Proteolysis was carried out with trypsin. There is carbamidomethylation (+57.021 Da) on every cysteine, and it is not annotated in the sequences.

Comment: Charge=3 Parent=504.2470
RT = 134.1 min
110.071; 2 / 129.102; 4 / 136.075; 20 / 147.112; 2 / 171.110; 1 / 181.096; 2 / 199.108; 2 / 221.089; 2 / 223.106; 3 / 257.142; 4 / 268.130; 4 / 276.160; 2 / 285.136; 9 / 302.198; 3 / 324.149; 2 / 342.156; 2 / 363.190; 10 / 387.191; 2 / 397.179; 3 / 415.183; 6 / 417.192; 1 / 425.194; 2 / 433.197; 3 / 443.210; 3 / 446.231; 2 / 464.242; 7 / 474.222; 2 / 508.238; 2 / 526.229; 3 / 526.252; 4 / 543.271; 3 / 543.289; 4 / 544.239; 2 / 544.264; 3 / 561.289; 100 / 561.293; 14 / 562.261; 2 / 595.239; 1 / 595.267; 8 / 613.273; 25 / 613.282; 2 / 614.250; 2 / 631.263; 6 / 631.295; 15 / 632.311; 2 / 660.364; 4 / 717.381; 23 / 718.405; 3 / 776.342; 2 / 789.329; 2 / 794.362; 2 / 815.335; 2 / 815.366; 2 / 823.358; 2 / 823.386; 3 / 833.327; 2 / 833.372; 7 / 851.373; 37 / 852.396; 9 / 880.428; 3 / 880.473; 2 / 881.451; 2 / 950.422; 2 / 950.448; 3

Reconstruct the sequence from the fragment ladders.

A precursor at m/z 504.2470 with charge 3+ means a neutral mass of 1509.719 Da.

y ions: C-terminus first, starting mass water plus a proton (19.018):
y1 147.112: +128.094 = K
y2 276.160: +129.048 = E
y3 363.190: +87.030 = S
y4 464.242: +101.052 = T
y5 561.289: +97.047 = P
y6 660.364: +99.075 = V
y7 717.381: +57.017 = G
y8 880.428: +163.047 = Y
From the last y ion to the intact peptide (MH+): 630.30 = residues left unassigned

b ions: N-terminus first, starting mass one proton (1.007):
b2 285.136: +284.129 = a gap that could be F + H
b3 342.156: +57.020 = G
b4 443.210: +101.054 = T
b5 544.239: +101.029 = T
b(n) 851.373: +307.134 = residues left unassigned
b(n) 950.448: +99.075 = V

Between the cleavages of b 544.239 and y 880.428, by the precursor mass: 87.07 = S

These singly charged ions give only part of the sequence: [284.129 Da]GTTSYGVPTSEK.

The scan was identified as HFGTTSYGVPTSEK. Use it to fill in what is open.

284.129 = HF (calculated 284.127)
Total: 1509.710 Da calculated, 1509.719 Da from the precursor.

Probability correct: 0.99
Annotation:
- 147.112: y1
- 276.160: y2
- 363.190: y3
- 464.242: y4
- 561.289: y5
- 660.364: y6
- 717.381: y7
- 880.428: y8
- 285.136: b2
- 342.156: b3
- 443.210: b4
- 544.239: b5
- 631.295: b6
- 794.362: b7
- 851.373: b8
- 950.448: b9
- 129.102: y1-18
- 446.231: y4-18
- 543.271: y5-18
- 544.264: y5-17
- 324.149: b3-18
- 425.194: b4-18
- 526.252: b5-18
- 613.273: b6-18
- 776.342: b7-18
- 833.372: b8-18
- 417.192: b8-18^2+
- 257.142: a2
- 823.386: a8
- 171.110: internal PT-28
- 181.096: internal PT-18
- 199.108: internal PT
- 221.089: internal YG
- 415.183: internal PTSE
- 110.071: imm(H)
- 136.075: imm(Y)